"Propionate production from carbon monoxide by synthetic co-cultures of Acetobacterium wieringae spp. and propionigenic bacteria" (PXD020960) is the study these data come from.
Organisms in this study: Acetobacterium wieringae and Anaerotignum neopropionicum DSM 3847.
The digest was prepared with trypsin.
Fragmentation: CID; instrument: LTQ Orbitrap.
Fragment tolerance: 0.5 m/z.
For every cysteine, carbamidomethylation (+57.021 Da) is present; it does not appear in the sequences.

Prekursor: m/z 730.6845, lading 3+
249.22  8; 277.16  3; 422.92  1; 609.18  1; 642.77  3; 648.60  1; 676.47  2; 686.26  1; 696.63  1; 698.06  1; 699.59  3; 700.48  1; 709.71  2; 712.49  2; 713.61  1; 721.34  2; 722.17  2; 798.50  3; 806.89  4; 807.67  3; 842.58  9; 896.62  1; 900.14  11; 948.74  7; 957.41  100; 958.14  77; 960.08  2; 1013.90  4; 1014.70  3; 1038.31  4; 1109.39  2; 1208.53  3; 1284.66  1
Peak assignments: 957.41 = y18(2+), 900.14 = y17(2+), 842.58 = y16(2+), 249.22 = a2, 806.89 = y15(2+), 277.16 = b2, 699.59 = y13(2+), 642.77 = y12(2+), 1284.66 = y12
Assignment: YIDDAQSLGLMSGYTENGKK - very likely
Mods: none | Elemental formula: C94H148N24O34S | Calculated monoisotopic mass: 2189.0310 Da | Explained intensity: 53% | Cleavages seen: 6 of 19 | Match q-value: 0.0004 | Protein: SLH domain-containing protein (CLNEO_25640, A0A136WC10) | Location: 41-60 | Taxon: Anaerotignum neopropionicum | Residues the ladder does not order: Y1-I2, Q6-S7, G9-K20